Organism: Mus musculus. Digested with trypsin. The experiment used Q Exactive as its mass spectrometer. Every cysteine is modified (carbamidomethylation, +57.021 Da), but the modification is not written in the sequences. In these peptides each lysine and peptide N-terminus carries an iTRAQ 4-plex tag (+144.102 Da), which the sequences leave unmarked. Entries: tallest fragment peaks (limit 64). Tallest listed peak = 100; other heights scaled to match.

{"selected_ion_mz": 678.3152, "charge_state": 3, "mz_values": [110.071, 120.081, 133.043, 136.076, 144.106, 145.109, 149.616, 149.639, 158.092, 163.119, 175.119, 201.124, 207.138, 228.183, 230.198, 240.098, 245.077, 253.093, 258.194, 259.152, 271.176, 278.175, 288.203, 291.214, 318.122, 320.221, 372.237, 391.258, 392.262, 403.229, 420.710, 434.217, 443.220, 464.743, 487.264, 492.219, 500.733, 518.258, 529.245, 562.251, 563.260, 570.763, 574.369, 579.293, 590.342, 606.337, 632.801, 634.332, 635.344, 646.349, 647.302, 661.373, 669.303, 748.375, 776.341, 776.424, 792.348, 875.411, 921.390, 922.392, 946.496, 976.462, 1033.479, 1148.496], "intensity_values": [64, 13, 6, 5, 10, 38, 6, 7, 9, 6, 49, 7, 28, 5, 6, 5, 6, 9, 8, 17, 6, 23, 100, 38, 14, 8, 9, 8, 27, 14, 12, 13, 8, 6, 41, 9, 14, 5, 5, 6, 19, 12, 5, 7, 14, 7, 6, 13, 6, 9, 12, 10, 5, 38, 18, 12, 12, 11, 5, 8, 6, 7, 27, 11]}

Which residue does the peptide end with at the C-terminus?
R (arginine).

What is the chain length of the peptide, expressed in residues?
Residues: 16.

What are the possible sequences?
{"NLDFNHDGTVEEDDLR": 0.99}

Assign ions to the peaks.
175.119: y1, 288.203: y2, 403.229: y3, 518.258: y4, 647.302: y5, 776.341: y6, 875.411: y7, 976.462: y8, 1033.479: y9, 259.152: b1, 372.237: b2, 487.264: b3, 634.332: b4, 748.375: b5, 443.220: b6++, 500.733: b7++, 529.245: b8++, 158.092: y1-NH3, 271.176: y2-NH3, 434.217: b6-H2O++, 492.219: b7-NH3++, 570.763: b9-H2O++, 606.337: a4, 201.124: TV internal, 245.077: ED internal, 253.093: HD internal, 110.071: Imm-H, 120.081: Imm-F, 145.109: tag ion

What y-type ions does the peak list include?
y1, y2, y3, y4, y5, y6, y7, y8 and y9.

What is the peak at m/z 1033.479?
The m/z 1033.479 peak is y9, meaning the last 9 residues (GTVEEDDLR), charge 1+.